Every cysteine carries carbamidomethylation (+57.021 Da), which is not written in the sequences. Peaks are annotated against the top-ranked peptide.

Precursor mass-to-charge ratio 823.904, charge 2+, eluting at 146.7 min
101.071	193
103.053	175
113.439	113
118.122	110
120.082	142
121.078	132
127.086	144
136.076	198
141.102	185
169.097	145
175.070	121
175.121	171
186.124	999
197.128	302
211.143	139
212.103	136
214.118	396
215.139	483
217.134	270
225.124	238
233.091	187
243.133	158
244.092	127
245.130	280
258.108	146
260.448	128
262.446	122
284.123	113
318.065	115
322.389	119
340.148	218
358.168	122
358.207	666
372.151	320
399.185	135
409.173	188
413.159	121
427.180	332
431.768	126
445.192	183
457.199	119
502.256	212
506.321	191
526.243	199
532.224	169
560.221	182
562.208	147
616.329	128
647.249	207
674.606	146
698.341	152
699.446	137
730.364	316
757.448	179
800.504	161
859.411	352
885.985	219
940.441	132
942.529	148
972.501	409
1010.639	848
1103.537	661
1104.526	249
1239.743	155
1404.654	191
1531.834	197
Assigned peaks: y3 at 358.207, y5 at 502.256, y7 at 730.364, y8 at 859.411, y9 at 972.501, y10 at 1103.537, y13 at 1404.654, b2 at 243.133, b4 at 445.192, b2-H2O at 225.124, b3-H2O at 340.148, b4-H2O at 427.180, b5-H2O at 526.243, a2 at 215.139
Peptide call: EIDSVMLELDGSPNK, probability 99%
Molecular formula: C69H115N17O27S
Monoisotopic mass: 1645.7869 Da
Intensity explained: 31%
Backbone bonds with an ion: 8 of 14
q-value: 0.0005
Source protein: phosphopyruvate hydratase (LOC112277838, A0A2K1L4A6)
Residues: 144-158
Protein's organism: Physcomitrium patens

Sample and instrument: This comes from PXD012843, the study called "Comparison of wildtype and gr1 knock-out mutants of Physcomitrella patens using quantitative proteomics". Source species: Physcomitrium patens. Experimental condition: material: protonema; treatment: high light; time: 1 h; mixed genotypes: wild type background (plastid roGFP2 sensor line) and gr1 knockout. Digestion enzyme: trypsin. Instrument used: Q Exactive. Fragmentation used: HCD.